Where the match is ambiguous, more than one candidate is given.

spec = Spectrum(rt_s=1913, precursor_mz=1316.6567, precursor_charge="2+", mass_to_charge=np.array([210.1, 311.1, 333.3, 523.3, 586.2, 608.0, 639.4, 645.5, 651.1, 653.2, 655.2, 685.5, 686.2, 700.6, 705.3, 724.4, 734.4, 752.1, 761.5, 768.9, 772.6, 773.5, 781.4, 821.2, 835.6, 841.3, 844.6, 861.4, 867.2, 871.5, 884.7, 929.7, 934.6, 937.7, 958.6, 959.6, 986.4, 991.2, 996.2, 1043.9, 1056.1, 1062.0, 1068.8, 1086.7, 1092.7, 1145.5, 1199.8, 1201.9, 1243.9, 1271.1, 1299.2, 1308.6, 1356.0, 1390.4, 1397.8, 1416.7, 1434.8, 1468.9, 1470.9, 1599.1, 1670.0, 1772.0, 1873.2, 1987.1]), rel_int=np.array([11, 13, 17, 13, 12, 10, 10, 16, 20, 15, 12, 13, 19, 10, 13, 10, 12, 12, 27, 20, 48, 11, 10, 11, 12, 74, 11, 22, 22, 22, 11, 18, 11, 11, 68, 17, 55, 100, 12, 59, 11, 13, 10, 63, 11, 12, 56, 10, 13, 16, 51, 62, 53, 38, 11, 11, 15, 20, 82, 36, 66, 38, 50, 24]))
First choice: SK(+42.01)AESTDTTAENGVIQSVSGPVVSAR
How sure: moderate
Also possible: (+42.01)-SKAESTDTTAENGVIQSVSGPVVSAR (very low)
These differ only in where the modification sits.
Observed mass: 2631.299 Da
Annotated peaks, taking the likeliest candidate: y3 = 333.3, y7 = 685.5, y8 = 772.6, y9 = 871.5, y10 = 958.6, y11 = 1086.7, y12 = 1199.8, y14 = 1356.0, y16 = 1599.1, y17 = 1670.0, y17^2 = 835.6, y20 = 1987.1, b7 = 761.5, y11-H2O = 1068.8, b3-H2O = 311.1, b8-H2O = 844.6, b11-H2O = 1145.5, b14-NH3 = 1416.7, p-NH3^2 = 1308.6, y8+i = 773.5, y10+i = 959.6

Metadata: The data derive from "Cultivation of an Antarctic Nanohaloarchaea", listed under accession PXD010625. Conditions of this sample: run type: fraction series; organism: Candidatus Nanohaloarchaeum antarcticus with Halorubrum lacusprofundi (enrichment co-culture); material: cells (whole cell protein extract); extract: SDS-PAGE gel slice, in-gel trypsin digest; fraction: gel slice above 315 kDa. Digestion enzyme: trypsin. Instrument = Orbitrap Fusion Lumos. Fragment tolerance: 0.5 m/z.